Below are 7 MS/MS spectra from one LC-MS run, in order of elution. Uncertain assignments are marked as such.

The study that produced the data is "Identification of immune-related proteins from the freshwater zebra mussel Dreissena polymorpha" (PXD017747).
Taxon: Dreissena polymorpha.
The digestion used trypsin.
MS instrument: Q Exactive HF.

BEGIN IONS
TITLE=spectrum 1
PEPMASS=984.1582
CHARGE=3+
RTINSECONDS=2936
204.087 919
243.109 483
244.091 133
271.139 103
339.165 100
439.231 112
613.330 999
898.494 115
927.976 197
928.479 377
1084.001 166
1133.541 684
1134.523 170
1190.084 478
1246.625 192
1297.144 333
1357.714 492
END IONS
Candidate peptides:
1) NAGLTILTNANVNAEHIHRETTEC[Carbamidomethyl]AAK selected as M+2 - 0.55
Neutral mass: 2949.453 Da (M+2 peak)
Fragment matches: 243.109 b3 | 339.165 b4-NH3 | 439.231 b5-H2O | 898.494 b9 | 1133.541 y20^2 | 1190.084 y21^2 | 1246.625 y22^2 | 1297.144 y23^2

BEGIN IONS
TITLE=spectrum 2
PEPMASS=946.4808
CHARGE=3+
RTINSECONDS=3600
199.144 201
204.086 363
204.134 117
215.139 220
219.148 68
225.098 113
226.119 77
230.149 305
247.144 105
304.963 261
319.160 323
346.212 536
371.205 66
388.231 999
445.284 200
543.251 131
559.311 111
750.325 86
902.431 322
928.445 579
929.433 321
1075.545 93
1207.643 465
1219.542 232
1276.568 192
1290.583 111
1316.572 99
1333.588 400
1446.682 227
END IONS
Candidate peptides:
1) TITKDELFTIEDSHPQVQIVSHN[Deamidated]GK - 0.90
Chemical formula: C124H197N33O43 | Precursor error: -1.3 ppm | Intensity explained: 20% | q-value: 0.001 | Organism: Dreissena polymorpha | Neutral mass: 2836.421 Da
Fragment matches: 204.134 y2 | 215.139 b2 | 319.160 y3 | 543.251 y5 | 559.311 b5 | 1075.545 y19^2 | 1207.643 y11

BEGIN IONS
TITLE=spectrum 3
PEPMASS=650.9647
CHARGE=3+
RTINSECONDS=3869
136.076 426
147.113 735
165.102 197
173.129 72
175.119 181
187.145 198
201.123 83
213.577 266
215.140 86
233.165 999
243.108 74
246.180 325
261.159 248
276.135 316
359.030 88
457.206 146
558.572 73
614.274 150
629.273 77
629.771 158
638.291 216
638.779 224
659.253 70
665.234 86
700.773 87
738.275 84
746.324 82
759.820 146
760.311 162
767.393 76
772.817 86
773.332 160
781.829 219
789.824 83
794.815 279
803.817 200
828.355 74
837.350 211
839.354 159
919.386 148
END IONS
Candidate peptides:
1) IFQATDGGIENDYGSVVK with a calcium ion in place of two protons (+37.947 Da); the site is not settled - 0.90
Neutral mass: 1949.872 Da
Fragment matches: 136.076 immonium Y | 147.113 y1 | 173.129 y3^2 | 233.165 a2 | 246.180 y2 | 261.159 b2 | 276.135 int. FQ | 629.273 y12-H2O^2 | 629.771 y12-NH3^2 | 638.291 y12^2 | 746.324 y14^2 | 767.393 y7 | 772.817 y15-H2O^2 | 773.332 b8-NH3 | 781.829 y15^2 | 837.350 y16-NH3^2 | 919.386 y17^2

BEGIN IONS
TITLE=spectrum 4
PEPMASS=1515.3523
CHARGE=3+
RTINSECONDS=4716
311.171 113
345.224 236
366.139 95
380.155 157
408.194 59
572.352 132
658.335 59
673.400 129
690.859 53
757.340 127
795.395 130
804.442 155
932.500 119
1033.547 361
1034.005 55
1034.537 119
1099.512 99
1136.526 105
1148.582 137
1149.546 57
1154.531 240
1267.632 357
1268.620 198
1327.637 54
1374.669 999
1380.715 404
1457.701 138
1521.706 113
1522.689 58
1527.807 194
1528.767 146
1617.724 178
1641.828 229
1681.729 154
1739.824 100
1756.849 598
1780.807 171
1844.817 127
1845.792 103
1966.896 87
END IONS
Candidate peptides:
1) MYLLHHSGSQILFNDPNVETTDWYC[Carbamidomethyl]M[Oxidation]PEDTQMTNIIGR selected as M+1 - 0.80
2) MYLLHHSGSQILFNDPN[Deamidated]VETTDWYC[Carbamidomethyl]M[Oxidation]PEDTQMTNIIGR - 0.20
Organism: Dreissena polymorpha | Neutral mass: 4543.035 Da (M+1 peak)
Fragment matches (first sequence): 311.171 int. PNV | 345.224 y3 | 408.194 b3 | 572.352 y5 | 658.335 b5 | 673.400 y6 | 690.859 b12^2 | 795.395 b6 | 804.442 y7 | 932.500 y8 | 1033.547 y9 | 1034.005 b18^2 | 1136.526 b10-H2O | 1148.582 y10 | 1154.531 b10 | 1267.632 b11 | 1374.669 y12 | 1380.715 b12 | 1457.701 y13-CH4SO | 1521.706 y13 | 1527.807 b13 | 1641.828 b14 | 1681.729 y14 | 1739.824 b15-NH3 | 1756.849 b15 | 1780.807 y15-CH4SO | 1844.817 y15

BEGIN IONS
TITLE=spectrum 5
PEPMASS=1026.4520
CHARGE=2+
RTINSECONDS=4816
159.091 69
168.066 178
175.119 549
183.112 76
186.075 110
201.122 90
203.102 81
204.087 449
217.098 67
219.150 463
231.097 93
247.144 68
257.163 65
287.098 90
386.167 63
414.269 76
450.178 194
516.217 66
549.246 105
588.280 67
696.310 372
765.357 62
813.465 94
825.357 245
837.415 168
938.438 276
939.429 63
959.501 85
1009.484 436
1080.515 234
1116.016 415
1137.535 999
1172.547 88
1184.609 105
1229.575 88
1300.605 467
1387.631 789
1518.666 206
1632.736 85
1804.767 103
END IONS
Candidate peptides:
1) FVGDNMSYGAAIEFVC[Carbamidomethyl]DR selected as M+1 - 0.98
Chemical formula: C89H131N23O29S2 | Intensity explained: 67% | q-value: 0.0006 | Organism: Dreissena polymorpha | Neutral mass: 2050.889 Da (M+1 peak)
Fragment matches: 175.119 y1 | 219.150 a2 | 247.144 b2 | 287.098 int. GDN | 386.167 int. VGDN | 450.178 y3 | 549.246 y4 | 696.310 y5 | 825.357 y6 | 938.438 y7 | 1009.484 y8 | 1080.515 y9 | 1137.535 y10 | 1300.605 y11 | 1387.631 y12 | 1518.666 y13 | 1804.767 y16

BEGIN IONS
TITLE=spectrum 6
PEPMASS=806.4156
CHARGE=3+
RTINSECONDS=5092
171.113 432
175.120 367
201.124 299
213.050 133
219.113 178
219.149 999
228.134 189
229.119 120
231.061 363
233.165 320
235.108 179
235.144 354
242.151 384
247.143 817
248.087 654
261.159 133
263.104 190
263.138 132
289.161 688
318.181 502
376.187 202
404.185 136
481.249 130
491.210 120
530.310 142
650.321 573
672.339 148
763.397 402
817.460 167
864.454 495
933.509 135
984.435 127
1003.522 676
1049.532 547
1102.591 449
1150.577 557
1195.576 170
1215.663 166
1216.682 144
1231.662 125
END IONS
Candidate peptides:
1) AVAFLASDAASYVTGQTLFVDGGR selected as M+1 - 0.90
Chemical formula: C108H166N28O35 | Intensity explained: 39% | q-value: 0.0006 | Organism: Dreissena polymorpha | Neutral mass: 2416.225 Da (M+1 peak)
Fragment matches: 171.113 b2 | 175.120 y1 | 242.151 b3 | 289.161 y3 | 318.181 int. VAF | 404.185 y4 | 650.321 y6 | 763.397 y7 | 864.454 y8 | 1049.532 y10 | 1150.577 y11

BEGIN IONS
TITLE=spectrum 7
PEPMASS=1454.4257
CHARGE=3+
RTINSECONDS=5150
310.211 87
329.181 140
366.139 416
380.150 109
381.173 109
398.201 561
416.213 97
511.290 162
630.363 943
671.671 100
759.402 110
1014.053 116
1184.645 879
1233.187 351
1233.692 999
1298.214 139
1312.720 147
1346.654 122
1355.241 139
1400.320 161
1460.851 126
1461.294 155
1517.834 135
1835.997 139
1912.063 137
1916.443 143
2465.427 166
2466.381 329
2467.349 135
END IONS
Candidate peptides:
1) SQISISNC[Carbamidomethyl]SDYALN[Deamidated]VLEPEIVDLTGSLKKPSGAIEPC[Carbamidomethyl]ILK selected as M+1 - 0.80
2) SQISISNC[Carbamidomethyl]SDYALNVLEPEIVDLTGSLKKPSGAIEPC[Carbamidomethyl]ILK selected as M+2 - 0.10
Organism: Dreissena polymorpha | Neutral mass: 4360.255 Da (M+1 peak)
Fragment matches (first sequence): 329.181 b3 | 398.201 b4-H2O | 416.213 b4 | 511.290 b5-H2O | 630.363 y5 | 759.402 y6 | 1014.053 y19^2 | 1184.645 y11 | 1233.187 y23^2 | 1233.692 y23^2 M+1 | 1312.720 y12 | 1461.294 y27^2 | 1517.834 y28^2 | 1912.063 y18 | 1916.443 y35^2